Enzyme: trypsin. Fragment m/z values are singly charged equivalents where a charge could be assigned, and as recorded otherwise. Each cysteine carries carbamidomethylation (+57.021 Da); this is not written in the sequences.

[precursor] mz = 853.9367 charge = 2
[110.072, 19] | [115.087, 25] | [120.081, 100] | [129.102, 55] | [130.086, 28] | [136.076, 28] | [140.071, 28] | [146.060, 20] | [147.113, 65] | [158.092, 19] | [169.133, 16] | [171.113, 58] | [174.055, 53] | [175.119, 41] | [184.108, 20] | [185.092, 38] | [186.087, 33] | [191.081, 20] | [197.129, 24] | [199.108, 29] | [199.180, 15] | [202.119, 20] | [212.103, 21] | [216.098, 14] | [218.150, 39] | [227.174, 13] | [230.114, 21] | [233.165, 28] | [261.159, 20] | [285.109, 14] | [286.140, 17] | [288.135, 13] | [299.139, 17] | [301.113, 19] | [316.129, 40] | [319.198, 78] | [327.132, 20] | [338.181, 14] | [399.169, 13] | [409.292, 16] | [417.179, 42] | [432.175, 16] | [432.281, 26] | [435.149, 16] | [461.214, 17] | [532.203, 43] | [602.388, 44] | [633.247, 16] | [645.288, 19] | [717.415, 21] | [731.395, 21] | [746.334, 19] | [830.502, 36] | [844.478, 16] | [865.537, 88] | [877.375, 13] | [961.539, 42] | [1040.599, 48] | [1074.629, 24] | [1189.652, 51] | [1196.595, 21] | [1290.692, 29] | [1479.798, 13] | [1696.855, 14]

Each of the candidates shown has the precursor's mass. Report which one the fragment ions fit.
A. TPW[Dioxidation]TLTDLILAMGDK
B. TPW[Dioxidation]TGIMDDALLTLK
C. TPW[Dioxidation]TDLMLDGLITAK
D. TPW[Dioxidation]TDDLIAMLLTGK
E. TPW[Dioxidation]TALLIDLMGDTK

Pick C, TPW[Dioxidation]TDLMLDGLITAK. Matches (b and y ions) = 5 for A, 5 for B, 16 for C, 7 for D and 5 for E.

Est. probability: 0.90
Assigned peaks:
- 129.102: y1-H2O
- 130.086: y1-NH3
- 147.113: y1
- 171.113: a2
- 199.108: b2
- 218.150: y2
- 286.140: int(LDG)
- 319.198: y3
- 399.169: b3-H2O
- 417.179: b3
- 432.281: y4
- 435.149: int(W[Dioxidation]TD)
- 532.203: int(PW[Dioxidation]TD)
- 602.388: y6
- 633.247: b5
- 645.288: int(PW[Dioxidation]TDL)
- 717.415: y7
- 746.334: b6
- 830.502: y8
- 877.375: b7
- 961.539: y9
- 1074.629: y10
- 1189.652: y11
- 1290.692: y12